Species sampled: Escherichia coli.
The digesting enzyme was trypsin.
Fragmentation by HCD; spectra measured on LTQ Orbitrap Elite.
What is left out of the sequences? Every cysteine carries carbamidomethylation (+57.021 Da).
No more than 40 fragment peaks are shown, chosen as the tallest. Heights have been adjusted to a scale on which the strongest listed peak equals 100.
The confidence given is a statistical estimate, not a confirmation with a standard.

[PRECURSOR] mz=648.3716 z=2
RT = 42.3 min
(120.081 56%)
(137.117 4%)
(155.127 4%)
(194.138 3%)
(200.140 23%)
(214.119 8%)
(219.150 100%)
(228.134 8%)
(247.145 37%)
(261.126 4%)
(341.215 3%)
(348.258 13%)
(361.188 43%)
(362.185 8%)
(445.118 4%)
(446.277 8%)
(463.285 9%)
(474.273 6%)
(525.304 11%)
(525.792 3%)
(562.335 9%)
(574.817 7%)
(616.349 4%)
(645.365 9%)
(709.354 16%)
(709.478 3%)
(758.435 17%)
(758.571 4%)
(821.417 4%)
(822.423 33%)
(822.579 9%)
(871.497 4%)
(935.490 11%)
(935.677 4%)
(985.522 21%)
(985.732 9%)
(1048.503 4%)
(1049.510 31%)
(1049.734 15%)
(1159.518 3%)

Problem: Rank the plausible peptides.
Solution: {"FVNILM[Oxidation]VDGK[Label:13C(6)15N(2)]K[Label:13C(6)15N(2)]": 0.99}

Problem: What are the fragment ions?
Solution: 155.13 -> y1; 348.26 -> y3; 463.29 -> y4; 525.30 -> y9++; 247.15 -> b2; 361.19 -> b3; 474.27 -> b4; 137.12 -> y1-H2O; 219.15 -> a2; 446.28 -> a4; 194.14 -> internal-GK[Label:13C(6)15N(2)]; 200.14 -> internal-NI-CO; 214.12 -> internal-VN; 228.13 -> internal-NI; 261.13 -> internal-LM[Oxidation]; 341.22 -> internal-NIL; 120.08 -> F immonium; 362.19 -> b3 M+1

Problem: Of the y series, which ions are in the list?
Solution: y1, y3, y4 and y9.

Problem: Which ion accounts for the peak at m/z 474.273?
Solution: You are looking at b4 at m/z 474.273, which corresponds to the first 4 residues (FVNI), charge 1+.